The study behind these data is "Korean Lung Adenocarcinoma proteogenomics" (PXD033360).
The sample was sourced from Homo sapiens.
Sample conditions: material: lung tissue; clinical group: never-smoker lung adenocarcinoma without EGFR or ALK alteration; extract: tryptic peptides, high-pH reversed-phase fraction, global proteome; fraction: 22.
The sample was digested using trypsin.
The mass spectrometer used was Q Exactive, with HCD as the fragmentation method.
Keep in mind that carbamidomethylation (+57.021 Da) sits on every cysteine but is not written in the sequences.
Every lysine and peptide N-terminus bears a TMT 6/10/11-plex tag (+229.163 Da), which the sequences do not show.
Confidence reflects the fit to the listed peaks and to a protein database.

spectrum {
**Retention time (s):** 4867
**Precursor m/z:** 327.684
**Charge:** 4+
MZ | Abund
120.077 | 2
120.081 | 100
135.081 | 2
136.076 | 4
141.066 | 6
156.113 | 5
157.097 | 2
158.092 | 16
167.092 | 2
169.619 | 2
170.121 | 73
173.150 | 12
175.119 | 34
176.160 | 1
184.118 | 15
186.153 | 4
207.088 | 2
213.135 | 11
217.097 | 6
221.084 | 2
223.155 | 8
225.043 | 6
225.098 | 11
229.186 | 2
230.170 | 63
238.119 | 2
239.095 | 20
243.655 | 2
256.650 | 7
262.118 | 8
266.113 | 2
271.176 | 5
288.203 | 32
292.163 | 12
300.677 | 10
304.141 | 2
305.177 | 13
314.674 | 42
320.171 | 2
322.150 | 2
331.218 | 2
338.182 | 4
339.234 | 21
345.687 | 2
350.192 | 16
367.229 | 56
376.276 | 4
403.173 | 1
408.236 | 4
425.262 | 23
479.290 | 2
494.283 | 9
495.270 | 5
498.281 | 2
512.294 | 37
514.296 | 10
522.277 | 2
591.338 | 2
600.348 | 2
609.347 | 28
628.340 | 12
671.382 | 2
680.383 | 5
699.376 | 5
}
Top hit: HFNAPSHIR [0.99]
Monoisotopic mass: 1306.7097 Da
Intensity explained: 75%
Backbone bonds with an ion: 8 of 8
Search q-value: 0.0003
Species: Homo sapiens
Measured neutral mass: 1306.707 Da
Annotated peaks: 120.081 [Imm-F], 230.170 [cleaved tag], 367.229 [b1], 314.674 [b3 2+], 512.294 [y4], 175.119 [y1], 288.203 [y2], 609.347 [y5], 425.262 [y3], 339.234 [a1], 350.192 [b4 2+], 158.092 [y1-NH3], 184.118 [b1 2+], 305.177 [y5 2+], 628.340 [b3], 225.098 [int. SH], 213.135 [y3 2+], 514.296 [b2], 494.283 [y4-H2O], 262.118 [int. FN], 256.650 [y4 2+], 495.270 [y4-NH3], 271.176 [y2-NH3], 680.383 [y6], 699.376 [b4], 408.236 [y3-NH3], 338.182 [int. SHI], 304.141 [int. PSH-H2O], 671.382 [a4], 591.338 [y5-H2O], 322.150 [int. PSH], 207.088 [int. SH-H2O], 600.348 [a3], 320.171 [int. SHI-H2O]